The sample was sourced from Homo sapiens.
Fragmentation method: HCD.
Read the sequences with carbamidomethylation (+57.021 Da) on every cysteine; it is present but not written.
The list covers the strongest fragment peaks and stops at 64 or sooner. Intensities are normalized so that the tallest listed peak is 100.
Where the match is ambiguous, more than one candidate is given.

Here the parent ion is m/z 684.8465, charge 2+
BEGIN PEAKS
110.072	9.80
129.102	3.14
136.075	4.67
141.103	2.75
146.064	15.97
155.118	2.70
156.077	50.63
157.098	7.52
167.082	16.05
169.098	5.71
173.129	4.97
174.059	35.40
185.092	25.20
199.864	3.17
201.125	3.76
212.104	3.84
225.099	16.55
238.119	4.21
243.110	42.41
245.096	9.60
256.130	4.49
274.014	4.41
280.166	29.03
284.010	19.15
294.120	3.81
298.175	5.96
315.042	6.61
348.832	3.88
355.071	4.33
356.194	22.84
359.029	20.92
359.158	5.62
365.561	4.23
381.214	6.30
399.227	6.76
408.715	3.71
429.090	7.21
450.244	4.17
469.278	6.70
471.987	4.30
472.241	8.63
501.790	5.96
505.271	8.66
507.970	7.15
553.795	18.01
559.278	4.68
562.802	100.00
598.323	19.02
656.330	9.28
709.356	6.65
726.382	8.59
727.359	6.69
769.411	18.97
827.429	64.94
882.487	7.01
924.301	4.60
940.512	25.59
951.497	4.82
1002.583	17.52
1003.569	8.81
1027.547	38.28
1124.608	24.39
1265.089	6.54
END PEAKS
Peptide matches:
  (ac)-MAPSLTQEILSH (confidence 99%)
Mods: acetylation on the N-terminus
Molecular formula: C59H97N15O20S
Theoretical neutral mass: 1367.6755 Da
Precursor error: +2.2 ppm
Bond coverage: 11 of 11
Protein's organism: Homo sapiens
Precursor neutral mass: 1367.678 Da
Order taken from the database: none
Ion assignments:
| m/z | ion |
|---|---|
| 110.07 | imm H |
| 141.10 | internal AP-CO |
| 146.06 | a1 |
| 156.08 | y1 |
| 157.10 | internal PS-CO |
| 167.08 | internal PS-H2O |
| 169.10 | internal AP |
| 173.13 | internal SL-CO |
| 174.06 | b1 |
| 185.09 | internal PS |
| 201.13 | internal SL |
| 225.10 | y2-H2O |
| 238.12 | internal APS-H2O |
| 243.11 | y2 |
| 245.10 | b2 |
| 256.13 | internal APS |
| 280.17 | internal PSL-H2O |
| 298.18 | internal PSL |
| 356.19 | y3 |
| 359.16 | internal TQE |
| 399.23 | internal PSLT |
| 469.28 | y4 |
| 472.24 | internal LTQE |
| 505.27 | y9-H2O^2 |
| 553.80 | y10-H2O^2 |
| 562.80 | y10^2 |
| 598.32 | y5 |
| 656.33 | internal PSLTQE |
| 709.36 | y6-NH3 |
| 726.38 | y6 |
| 827.43 | y7 |
| 940.51 | y8 |
| 1027.55 | y9 |
| 1124.61 | y10 |